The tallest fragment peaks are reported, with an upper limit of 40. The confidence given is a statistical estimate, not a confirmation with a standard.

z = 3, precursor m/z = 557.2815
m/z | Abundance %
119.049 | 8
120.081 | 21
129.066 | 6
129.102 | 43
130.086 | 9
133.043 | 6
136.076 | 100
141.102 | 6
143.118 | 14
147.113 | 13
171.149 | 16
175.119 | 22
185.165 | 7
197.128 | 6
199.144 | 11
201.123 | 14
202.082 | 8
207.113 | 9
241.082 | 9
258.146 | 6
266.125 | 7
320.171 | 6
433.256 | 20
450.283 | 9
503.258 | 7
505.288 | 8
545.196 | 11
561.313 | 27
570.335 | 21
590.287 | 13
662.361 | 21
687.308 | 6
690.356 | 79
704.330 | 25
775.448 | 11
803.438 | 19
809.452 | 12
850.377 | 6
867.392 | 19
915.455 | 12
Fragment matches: 129.10 y1-H2O, 130.09 y1-NH3, 136.08 imm(Y), 147.11 y1, 202.08 int NS, 258.15 y2-NH3, 320.17 b2, 433.26 b3, 503.26 y4, 561.31 b4, 590.29 y5, 662.36 a5, 687.31 y6-NH3, 690.36 b5, 704.33 y6, 775.45 a6, 803.44 b6, 867.39 y7
Sequences that fit:
- RYLQEIYNSNNQK, 0.99
Calculated mass: 1668.8220 Da; Cleavages seen: 9 of 12; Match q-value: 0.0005; Protein match: Fibrinogen gamma chain (FGG, P02679); Neutral mass: 1668.823 Da; Residues the ladder does not order: R1-Y2, N10-Q12

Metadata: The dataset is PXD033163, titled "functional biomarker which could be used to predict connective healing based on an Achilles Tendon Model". Origin (species): Homo sapiens. Experimental condition: material: Achilles tendon biopsy; clinical group: acute Achilles tendon rupture; method: C18 nanoLC, Q Exactive HF, data-dependent HCD. The peptides result from digestion with trypsin. Frag. method: HCD.